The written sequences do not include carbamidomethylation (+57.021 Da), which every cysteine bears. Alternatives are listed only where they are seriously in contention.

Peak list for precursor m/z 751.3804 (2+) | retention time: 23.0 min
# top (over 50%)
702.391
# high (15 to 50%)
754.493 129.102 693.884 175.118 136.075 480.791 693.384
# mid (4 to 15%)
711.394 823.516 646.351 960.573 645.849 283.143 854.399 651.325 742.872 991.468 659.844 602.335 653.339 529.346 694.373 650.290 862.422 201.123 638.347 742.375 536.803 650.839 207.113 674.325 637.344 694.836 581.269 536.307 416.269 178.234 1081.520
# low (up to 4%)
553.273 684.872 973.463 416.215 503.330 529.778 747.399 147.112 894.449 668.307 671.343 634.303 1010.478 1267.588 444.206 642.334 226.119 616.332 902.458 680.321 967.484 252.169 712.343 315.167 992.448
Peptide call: ISNEHS[Phospho]PKLQIR
Certainty: almost certain
Molecular formula: C61H105N20O22P | Precursor error: +0.8 ppm | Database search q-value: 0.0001 | From protein: Disks large-associated protein 1 (Dlgap1, Q9D415) | Location: 398-409 | Protein's organism: Mus musculus | Neutral mass: 1500.746 Da | Order taken from the database: P7-K8, Q10-I11
Identified fragments:
y1 175.118
y3 416.269
y4 529.346
y6 754.493
y8++ 529.778
y10++ 651.325
y11++ 694.836
b2 201.123
b3 315.167
b4 444.206
b5 581.269
y7-H3PO4 823.516
y8-H3PO4 960.573
y8-H3PO4++ 480.791
y10-H3PO4++ 602.335
y11-H3PO4++ 645.849
b6-H3PO4 650.290
a4 416.215
a5 553.273
p-H3PO4++ 702.391
p-H2O++ 742.375
p-NH3++ 742.872
y11-H3PO4++ 13C 646.351

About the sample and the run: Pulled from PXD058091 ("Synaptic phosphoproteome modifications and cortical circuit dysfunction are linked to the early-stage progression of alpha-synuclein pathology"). Source organism: Mus musculus. Experimental condition: strain: C57; material: sensorimotor cortex homogenate; treatment: alpha-synuclein preformed fibrils; time: 3 months post-injection; extract: phosphopeptide enrichment (PolyMAC). Proteins were cut into peptides with trypsin. MS instrument: Orbitrap Fusion Lumos | fragmentation: HCD.